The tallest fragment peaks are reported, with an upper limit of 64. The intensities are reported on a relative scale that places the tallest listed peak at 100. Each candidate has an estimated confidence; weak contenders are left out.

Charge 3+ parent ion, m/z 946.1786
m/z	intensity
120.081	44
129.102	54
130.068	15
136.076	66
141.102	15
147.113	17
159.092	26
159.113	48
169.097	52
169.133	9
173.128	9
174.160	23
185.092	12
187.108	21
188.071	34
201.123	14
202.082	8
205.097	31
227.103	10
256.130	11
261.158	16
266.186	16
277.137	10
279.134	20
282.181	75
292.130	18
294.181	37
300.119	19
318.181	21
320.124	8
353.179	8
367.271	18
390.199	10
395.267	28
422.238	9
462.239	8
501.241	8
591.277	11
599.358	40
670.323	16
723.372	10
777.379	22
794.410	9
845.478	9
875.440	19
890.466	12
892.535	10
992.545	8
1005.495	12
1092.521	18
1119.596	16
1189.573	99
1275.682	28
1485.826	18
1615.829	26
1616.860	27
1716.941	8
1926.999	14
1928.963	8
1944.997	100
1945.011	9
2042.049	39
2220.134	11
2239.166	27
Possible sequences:
1. NSKPEAGARPPAVPIMVNDPPVPALLW [strong]
Mods: none | Explained intensity: 36% | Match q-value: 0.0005
Identified fragments:
y1 205.097
y2 318.181
y5 599.358
y8 892.535
b2 202.082
b13 1275.682
b15 1485.826
b16 1616.860
b19 1944.997
b20 2042.049
b22(2+) 1119.596
b19-H2O 1926.999
int PAL 282.181
int PPV 294.181
int PALL 395.267
int PIMVND 670.323
Imm-W 159.092

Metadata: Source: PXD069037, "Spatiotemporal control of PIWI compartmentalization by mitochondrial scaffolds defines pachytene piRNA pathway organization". The sample comes from Mus musculus. Testis lysates immunoprecipitated with anti-ASZ1 or rabbit IgG on Protein A agarose; SDS elution, SP3 trypsin digestion; C18 PepMap 35-min gradient; Q Exactive HF-X, top-10 HCD DDA. Recorded for this sample: material: testis; genotype: wild type; time: adult; extract: immunoprecipitate. Digestion enzyme: trypsin. Fragment peaks have been charge-reduced to 1+ wherever their charge could be determined.